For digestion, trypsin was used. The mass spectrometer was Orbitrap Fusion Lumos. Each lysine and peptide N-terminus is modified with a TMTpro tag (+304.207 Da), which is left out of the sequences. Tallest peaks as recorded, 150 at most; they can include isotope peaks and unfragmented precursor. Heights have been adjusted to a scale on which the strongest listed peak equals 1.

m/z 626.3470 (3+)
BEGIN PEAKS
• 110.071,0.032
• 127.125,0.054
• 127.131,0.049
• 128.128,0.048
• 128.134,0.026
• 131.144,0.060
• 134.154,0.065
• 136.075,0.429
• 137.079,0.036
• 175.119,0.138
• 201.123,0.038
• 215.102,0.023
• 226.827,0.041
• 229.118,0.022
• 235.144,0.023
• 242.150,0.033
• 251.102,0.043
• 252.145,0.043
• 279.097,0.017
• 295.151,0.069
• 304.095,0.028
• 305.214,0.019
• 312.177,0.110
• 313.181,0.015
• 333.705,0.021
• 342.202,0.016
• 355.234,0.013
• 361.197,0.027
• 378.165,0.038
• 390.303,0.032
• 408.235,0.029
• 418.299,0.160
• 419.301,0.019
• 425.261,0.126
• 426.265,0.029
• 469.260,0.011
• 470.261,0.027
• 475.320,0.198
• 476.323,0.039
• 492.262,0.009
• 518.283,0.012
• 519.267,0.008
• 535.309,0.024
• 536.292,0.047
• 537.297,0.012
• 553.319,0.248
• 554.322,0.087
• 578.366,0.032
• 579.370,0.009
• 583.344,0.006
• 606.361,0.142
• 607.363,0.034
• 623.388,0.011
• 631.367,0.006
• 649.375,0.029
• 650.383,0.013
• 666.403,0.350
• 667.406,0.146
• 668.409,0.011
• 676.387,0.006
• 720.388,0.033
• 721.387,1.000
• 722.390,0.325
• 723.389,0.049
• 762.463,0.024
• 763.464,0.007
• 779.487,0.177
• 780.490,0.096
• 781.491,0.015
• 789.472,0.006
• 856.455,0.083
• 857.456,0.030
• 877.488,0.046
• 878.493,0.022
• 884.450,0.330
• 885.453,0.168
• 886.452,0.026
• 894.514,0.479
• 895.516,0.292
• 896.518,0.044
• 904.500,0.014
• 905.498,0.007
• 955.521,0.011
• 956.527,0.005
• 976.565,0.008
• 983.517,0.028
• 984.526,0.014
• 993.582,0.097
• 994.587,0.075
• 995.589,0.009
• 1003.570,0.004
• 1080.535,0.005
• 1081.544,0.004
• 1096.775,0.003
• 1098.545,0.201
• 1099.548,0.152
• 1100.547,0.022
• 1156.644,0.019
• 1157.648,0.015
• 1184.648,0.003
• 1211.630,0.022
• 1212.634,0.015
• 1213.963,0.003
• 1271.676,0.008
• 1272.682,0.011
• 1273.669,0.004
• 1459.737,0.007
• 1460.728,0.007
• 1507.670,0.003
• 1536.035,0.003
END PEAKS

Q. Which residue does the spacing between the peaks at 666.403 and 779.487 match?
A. The interval measures 113.084 and matches leucine or isoleucine (L/I), residue mass 113.084.

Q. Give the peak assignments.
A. 175.119 -> y1 +R, 312.177 -> y2 +H, 425.261 -> y3 +I, 553.319 -> y4 +Q, 666.403 -> y5 +L, 333.705 -> y5++, 779.487 -> y6 +I, 894.514 -> y7 +D, 993.582 -> y8 +V, 1156.644 -> y9 +Y, 1271.676 -> y10 +D, 1459.737 -> y12 +GM, 418.299 -> b1 +L, 475.320 -> b2 +G, 606.361 -> b3 +M, 721.387 -> b4 +D, 884.450 -> b5 +Y, 983.517 -> b6 +V, 1098.545 -> b7 +D, 1211.630 -> b8 +I, 295.151 -> y2-NH3, 408.235 -> y3-NH3, 535.309 -> y4-H2O, 536.292 -> y4-NH3, 649.375 -> y5-NH3, 762.463 -> y6-NH3, 877.488 -> y7-NH3, 1080.535 -> b7-H2O, 390.303 -> a1, 578.366 -> a3, 856.455 -> a5, 955.521 -> a6, 201.123 -> int DI-CO, 215.102 -> int VD, 229.118 -> int DI, 242.150 -> int LQ, 251.102 -> int DY-CO, 279.097 -> int DY, 304.095 -> int GMD, 342.202 -> int DIL, 355.234 -> int ILQ, 378.165 -> int DYV, 470.261 -> int DILQ, 110.071 -> imm. H, 136.075 -> imm. Y, 305.214 -> tag ion, 127.125 -> tag reporter, 127.131 -> tag reporter, 128.128 -> tag reporter, 128.134 -> tag reporter, 131.144 -> tag reporter, 134.154 -> tag reporter, 137.079 -> imm. Y iso1, 313.181 -> y2 iso1, 419.301 -> b1 iso1, 426.265 -> y3 iso1, 476.323 -> b2 iso1, 537.297 -> y4-NH3 iso1, 554.322 -> y4 iso1, 579.370 -> a3 iso1, 607.363 -> b3 iso1, 650.383 -> y5-NH3 iso1, 667.406 -> y5 iso1, 668.409 -> y5 iso2, 722.390 -> b4 iso1, 723.389 -> b4 iso2, 763.464 -> y6-NH3 iso1, 780.490 -> y6 iso1, 781.491 -> y6 iso2, 857.456 -> a5 iso1, 878.493 -> y7-NH3 iso1, 885.453 -> b5 iso1, 886.452 -> b5 iso2, 895.516 -> y7 iso1, 896.518 -> y7 iso2, 956.527 -> a6 iso1, 984.526 -> b6 iso1, 994.587 -> y8 iso1, 995.589 -> y8 iso2, 1081.544 -> b7-H2O iso1, 1099.548 -> b7 iso1, 1100.547 -> b7 iso2, 1157.648 -> y9 iso1, 1212.634 -> b8 iso1, 1272.682 -> y10 iso1, 1460.728 -> y12 iso1

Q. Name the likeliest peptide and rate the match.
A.
  LGMDYVDILQIHR: near certain

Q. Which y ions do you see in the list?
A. y1, y2, y3, y4, y5, y6, y7, y8, y9, y10 and y12.

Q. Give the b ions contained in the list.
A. b1, b2, b3, b4, b5, b6, b7 and b8.

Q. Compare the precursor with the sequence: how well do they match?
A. From the calculated m/z, 626.3473, an error of -0.5 ppm follows.

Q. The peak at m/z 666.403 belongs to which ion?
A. The peak at m/z 666.403 is assigned to y5, which represents the last 5 residues (LQIHR), charge 1+.